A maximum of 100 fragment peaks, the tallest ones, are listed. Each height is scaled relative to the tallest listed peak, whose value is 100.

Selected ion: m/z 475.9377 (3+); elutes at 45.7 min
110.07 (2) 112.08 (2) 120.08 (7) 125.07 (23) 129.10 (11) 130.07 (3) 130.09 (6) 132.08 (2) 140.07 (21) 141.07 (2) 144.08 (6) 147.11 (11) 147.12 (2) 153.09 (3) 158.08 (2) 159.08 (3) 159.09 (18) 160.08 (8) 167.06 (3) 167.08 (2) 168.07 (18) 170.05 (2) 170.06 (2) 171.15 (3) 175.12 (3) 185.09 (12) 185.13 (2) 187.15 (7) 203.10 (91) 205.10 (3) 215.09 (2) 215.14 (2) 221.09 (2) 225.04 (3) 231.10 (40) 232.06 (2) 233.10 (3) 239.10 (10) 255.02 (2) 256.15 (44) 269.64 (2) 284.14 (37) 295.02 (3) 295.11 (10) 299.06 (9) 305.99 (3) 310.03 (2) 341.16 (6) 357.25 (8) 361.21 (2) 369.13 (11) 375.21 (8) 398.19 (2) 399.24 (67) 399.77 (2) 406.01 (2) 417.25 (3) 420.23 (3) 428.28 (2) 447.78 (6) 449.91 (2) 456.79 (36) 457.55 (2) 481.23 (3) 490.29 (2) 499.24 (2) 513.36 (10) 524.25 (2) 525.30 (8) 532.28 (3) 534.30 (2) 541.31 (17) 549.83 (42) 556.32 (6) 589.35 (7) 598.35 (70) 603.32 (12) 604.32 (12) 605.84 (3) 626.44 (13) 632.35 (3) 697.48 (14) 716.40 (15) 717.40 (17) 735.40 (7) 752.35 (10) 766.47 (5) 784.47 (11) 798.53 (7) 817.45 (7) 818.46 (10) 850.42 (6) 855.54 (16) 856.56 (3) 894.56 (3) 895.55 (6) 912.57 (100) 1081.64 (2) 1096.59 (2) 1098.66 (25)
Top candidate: TEPWGGTAIRPLK
Posterior probability: 99%
Mods: none
Elemental formula: C65H104N18O18
Calculated monoisotopic mass: 1424.7776 Da
Precursor mass error: +9.6 ppm
From protein: Inactive pancreatic lipase-related protein 1 (PNLIPRP1, P54315)
Position in protein: 31-43
Observed mass: 1424.791 Da
Residues whose order the peaks leave open: T1-E2, P11-L12
What each peak is:
147.11 → y1+
357.25 → y3+
513.36 → y4+
626.44 → y5+
697.48 → y6+
798.53 → y7+
399.77 → y7++
855.54 → y8+
428.28 → y8++
912.57 → y9+
456.79 → y9++
1098.66 → y10+
549.83 → y10++
598.35 → y11++
399.24 → y11+++
231.10 → b2+
129.10 → y1-H2O+
130.09 → y1-NH3+
894.56 → y9-H2O+
895.55 → y9-NH3+
447.78 → y9-H2O++
541.31 → y10-NH3++
589.35 → y11-H2O++
203.10 → a2+
141.07 → GT-H2O internal
159.08 → GT internal
185.13 → AI internal
256.15 → PW-CO internal
284.14 → PW internal
341.16 → PWG internal
398.19 → PWGG internal
499.24 → PWGGT internal
159.09 → Imm-W

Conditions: Sampled organism(s): Homo sapiens. Fragmentation = HCD.